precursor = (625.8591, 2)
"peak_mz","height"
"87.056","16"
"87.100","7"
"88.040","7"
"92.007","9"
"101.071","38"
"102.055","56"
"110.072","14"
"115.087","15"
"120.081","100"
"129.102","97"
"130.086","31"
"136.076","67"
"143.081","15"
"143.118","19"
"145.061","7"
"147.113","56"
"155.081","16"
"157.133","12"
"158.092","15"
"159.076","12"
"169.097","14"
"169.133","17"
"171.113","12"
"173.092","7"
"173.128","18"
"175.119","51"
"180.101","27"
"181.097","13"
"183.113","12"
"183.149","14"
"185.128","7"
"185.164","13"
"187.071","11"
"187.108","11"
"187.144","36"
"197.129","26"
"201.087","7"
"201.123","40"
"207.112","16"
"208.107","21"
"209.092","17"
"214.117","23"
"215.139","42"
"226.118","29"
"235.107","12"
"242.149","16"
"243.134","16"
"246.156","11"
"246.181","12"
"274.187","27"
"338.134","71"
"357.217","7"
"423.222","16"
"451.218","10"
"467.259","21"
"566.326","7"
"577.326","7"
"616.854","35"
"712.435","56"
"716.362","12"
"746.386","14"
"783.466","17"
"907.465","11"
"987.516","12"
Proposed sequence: QPELAPQLQVK
Certainty: confident, 99%
Modifications: none; Chemical formula: C56H95N15O17; Precursor mass error: +0.5 ppm; Cleavages seen: 5 of 10; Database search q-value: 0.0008; Precursor neutral mass: 1249.704 Da
Matched peaks:
m/z 101.07: a1
m/z 102.06: imm. E
m/z 129.10: y1-H2O
m/z 130.09: y1-NH3
m/z 147.11: y1
m/z 208.11: b2-H2O
m/z 209.09: b2-NH3
m/z 226.12: b2
m/z 246.18: y2
m/z 338.13: b3-NH3
m/z 451.22: b4-NH3
m/z 467.26: PQLQ internal
m/z 566.33: PQLQV internal
m/z 616.85: precursor-H2O++
m/z 712.44: y6
m/z 746.39: b7-H2O
m/z 783.47: y7
m/z 987.52: b9-H2O

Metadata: Protease for the digest: trypsin. The instrument used was Q Exactive.